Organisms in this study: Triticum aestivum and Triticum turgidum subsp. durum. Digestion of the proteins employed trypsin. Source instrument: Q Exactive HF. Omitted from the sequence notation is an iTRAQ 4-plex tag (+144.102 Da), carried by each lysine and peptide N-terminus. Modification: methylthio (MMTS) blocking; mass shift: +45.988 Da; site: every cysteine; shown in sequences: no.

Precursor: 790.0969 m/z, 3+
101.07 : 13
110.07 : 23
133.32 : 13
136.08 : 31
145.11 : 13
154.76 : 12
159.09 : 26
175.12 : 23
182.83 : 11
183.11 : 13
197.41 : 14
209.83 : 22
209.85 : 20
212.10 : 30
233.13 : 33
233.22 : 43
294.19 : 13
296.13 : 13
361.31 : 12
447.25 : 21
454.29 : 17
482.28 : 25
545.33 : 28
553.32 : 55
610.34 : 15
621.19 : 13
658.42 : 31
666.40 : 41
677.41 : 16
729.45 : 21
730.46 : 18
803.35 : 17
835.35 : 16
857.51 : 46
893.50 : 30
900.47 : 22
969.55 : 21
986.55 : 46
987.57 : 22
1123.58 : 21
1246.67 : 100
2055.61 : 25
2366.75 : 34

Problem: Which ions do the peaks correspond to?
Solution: y1 +R = 175.12, y5 = 545.33, y6 +I = 658.42, y7 +A = 729.45, y8 +Q = 857.51, y9 +E = 986.55, y11 +PY = 1246.67, b3 +SLH = 482.28, b4 +A = 553.32, b5 +I = 666.40, b8-H2O = 893.50, b8-H2O 2+ = 447.25, a3 = 454.29, internal PN = 212.10, immonium Q = 101.07, immonium H = 110.07, immonium Y = 136.08

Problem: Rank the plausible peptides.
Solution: {"SLHAISGTPNPYEQAISIIGR": "99%"}